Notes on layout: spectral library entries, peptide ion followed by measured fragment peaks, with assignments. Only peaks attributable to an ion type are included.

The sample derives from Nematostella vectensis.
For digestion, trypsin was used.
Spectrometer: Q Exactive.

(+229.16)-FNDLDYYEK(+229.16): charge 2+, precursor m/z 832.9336
102.0551/4 imm E
120.0806/8 imm F
136.0753/12 imm Y
230.1694/100 cleaved tag
349.2426/8 a1
376.2744/29 y1
377.2372/11 b1
491.2798/6 b2
505.3166/11 y2
606.3064/38 b3
668.3796/10 y3
719.3893/5 b4
946.4662/9 y5
997.4772/11 b6
1059.5535/13 y6
1160.5422/6 b7
1174.5798/4 y7
1288.6194/7 y8
1289.5786/8 b8
Confidence: 99%